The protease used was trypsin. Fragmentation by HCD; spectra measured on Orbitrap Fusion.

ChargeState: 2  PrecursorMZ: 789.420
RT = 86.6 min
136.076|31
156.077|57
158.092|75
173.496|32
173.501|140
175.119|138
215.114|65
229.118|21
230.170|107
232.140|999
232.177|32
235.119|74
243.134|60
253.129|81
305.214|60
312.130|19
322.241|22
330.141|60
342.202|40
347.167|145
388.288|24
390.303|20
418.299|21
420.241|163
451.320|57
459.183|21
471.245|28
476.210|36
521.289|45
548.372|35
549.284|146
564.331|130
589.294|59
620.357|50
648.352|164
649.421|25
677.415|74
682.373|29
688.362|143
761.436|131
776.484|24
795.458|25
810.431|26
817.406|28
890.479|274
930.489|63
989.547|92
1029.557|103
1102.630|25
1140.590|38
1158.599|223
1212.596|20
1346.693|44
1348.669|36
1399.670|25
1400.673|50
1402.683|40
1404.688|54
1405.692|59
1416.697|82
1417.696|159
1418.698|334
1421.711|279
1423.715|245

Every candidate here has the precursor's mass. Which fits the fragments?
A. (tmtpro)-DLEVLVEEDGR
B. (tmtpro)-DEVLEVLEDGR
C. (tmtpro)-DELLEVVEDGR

Which one? B, (tmtpro)-DEVLEVLEDGR. In terms of matched b and y ions, the counts are 10 for A, 18 for B and 10 for C.

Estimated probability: 99%
Peak labels:
* 232.140 = y2
* 890.479 = b5
* 1158.599 = y10
* 648.352 = b3
* 420.241 = b1
* 549.284 = b2
* 347.167 = y3
* 688.362 = y6
* 175.119 = y1
* 761.436 = b4
* 1029.557 = y9
* 989.547 = b6
* 158.092 = y1-NH3
* 215.114 = y2-NH3
* 930.489 = y8
* 305.214 = tag ion
* 243.134 = internal LE
* 330.141 = y3-NH3
* 589.294 = y5
* 620.357 = a3
* 521.289 = a2
* 1346.693 = b9
* 342.202 = internal EVL
* 1140.590 = y10-H2O
* 476.210 = y4
* 471.245 = internal EVLE
* 817.406 = y7
* 1102.630 = b7
* 459.183 = y4-NH3
* 229.118 = internal EV